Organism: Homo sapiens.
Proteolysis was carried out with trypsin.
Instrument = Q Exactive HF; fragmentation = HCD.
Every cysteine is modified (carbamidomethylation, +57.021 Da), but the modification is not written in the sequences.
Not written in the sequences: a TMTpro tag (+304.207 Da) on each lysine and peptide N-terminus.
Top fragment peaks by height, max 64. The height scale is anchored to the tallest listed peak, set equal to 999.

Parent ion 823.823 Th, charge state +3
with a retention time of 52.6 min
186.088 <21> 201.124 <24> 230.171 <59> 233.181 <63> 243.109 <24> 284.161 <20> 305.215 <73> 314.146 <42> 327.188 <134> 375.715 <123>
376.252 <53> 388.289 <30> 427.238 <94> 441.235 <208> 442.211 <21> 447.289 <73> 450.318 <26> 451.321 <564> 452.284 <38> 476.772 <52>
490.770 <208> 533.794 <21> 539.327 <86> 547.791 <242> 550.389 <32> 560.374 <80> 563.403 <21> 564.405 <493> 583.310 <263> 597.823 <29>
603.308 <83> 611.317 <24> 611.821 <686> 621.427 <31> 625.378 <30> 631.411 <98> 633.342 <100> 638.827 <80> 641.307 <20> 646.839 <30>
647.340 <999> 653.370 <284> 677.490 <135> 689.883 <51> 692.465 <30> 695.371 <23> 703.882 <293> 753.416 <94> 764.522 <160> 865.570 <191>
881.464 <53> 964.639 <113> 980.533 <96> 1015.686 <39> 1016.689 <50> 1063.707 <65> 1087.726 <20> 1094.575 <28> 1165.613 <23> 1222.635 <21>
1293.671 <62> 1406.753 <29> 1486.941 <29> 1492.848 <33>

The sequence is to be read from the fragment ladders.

Neutral precursor mass: 2468.447 Da, from m/z 823.823 at charge 3+.

y series | from C-terminus | start H2O + H+ (19.018):
y1 451.321: +432.303 = K(+304.21)
y2 564.405: +113.084 = L/I
y3 677.490: +113.085 = L/I
y4 764.522: +87.032 = S
y5 865.570: +101.048 = T
y6 964.639: +99.069 = V
y7 1063.707: +99.068 = V
Gap from the last y ion to MH+: 1405.75 = residues left unassigned

b ions, from the N-terminus, starting at a proton (1.007):
b2 539.327: +538.320 = possibly A + Y, or F + S, or H + P, after taking off the terminal +304.21 (order not shown)
b3 653.370: +114.043 = N
b5 881.464: +228.094 = possibly D + L/I, or E + V, or M + P, or N + N (order not shown)
b6 980.533: +99.069 = V
b7 1094.575: +114.042 = N
b8 1165.613: +71.038 = A
b9 1222.635: +57.022 = G
b10 1293.671: +71.036 = A
b11 1406.753: +113.082 = L/I

From these steps alone: [gap 538.320]N[gap 228.094]VNAGALVVTSLLK. Leu and Ile weigh the same, so both are written L.

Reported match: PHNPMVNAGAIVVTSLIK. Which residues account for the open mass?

538.320: (+304.21)-PH, 538.319 by calculation
228.094: PM, 228.093 by calculation
The peptide's calculated mass is 2468.443 Da.

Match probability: 99%
What each peak is:
* 451.32 = y1
* 564.41 = y2
* 677.49 = y3
* 764.52 = y4
* 865.57 = y5
* 964.64 = y6
* 1063.71 = y7
* 539.33 = b2
* 653.37 = b3
* 327.19 = b3(2+)
* 375.72 = b4(2+)
* 881.46 = b5
* 441.24 = b5(2+)
* 980.53 = b6
* 490.77 = b6(2+)
* 1094.58 = b7
* 547.79 = b7(2+)
* 1165.61 = b8
* 583.31 = b8(2+)
* 1222.64 = b9
* 611.82 = b9(2+)
* 1293.67 = b10
* 647.34 = b10(2+)
* 1406.75 = b11
* 703.88 = b11(2+)
* 753.42 = b12(2+)
* 603.31 = b9-NH3(2+)
* 638.83 = b10-NH3(2+)
* 695.37 = b11-NH3(2+)
* 625.38 = a3
* 186.09 = internal NA
* 201.12 = internal VT
* 243.11 = internal NAG
* 314.15 = internal NAGA
* 442.21 = internal NPMV
* 305.22 = intact tag